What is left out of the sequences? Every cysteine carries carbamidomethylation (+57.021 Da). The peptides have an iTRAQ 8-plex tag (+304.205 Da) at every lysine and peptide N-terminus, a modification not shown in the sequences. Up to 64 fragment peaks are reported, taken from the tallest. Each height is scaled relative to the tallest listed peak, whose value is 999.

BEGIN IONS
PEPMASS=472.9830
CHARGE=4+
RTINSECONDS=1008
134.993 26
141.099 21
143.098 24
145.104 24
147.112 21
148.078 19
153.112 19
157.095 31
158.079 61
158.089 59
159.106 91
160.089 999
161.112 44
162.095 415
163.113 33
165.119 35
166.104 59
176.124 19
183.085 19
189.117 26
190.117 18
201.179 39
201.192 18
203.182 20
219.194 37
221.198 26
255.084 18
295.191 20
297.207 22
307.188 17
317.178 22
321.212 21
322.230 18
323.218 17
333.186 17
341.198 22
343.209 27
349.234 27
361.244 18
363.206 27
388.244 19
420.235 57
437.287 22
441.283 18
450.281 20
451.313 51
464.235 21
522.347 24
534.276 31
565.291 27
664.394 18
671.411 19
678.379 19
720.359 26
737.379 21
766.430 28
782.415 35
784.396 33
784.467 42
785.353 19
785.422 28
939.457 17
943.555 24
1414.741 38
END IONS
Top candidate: DNSTM[Oxidation]GYMM[Oxidation]AK
Conf.: about even
Could also be: DNSTMGYM[Oxidation]M[Oxidation]AK (less likely); DNSTM[Oxidation]GYM[Oxidation]MAK (less likely)
Protein match: Heat shock protein HSP 90-beta (Hsp90ab1, P11499); Protein positions: 613-623; Taxon: Mus musculus; Neutral mass: 1887.903 Da
Assigned peaks, taking the likeliest candidate:
mz,ion
420.235,b1
451.313,y1
522.347,y2
534.276,b2

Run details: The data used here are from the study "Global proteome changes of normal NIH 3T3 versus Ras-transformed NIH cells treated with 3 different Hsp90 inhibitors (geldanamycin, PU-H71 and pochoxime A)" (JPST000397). Material from Mus musculus was analysed. The sample: material: cultured fibroblast cells; time: 24 h treatment; medium: DMEM with 10% fetal bovine serum; mixed in run: normal NIH-3T3 and Ras-transformed NIH-3T3 cells treated with vehicle (DMSO), geldanamycin, PU-H71 or pochoxime A. Proteins were subjected to digestion with trypsin. The mass spectrometer used for acquisition was TripleTOF 5600.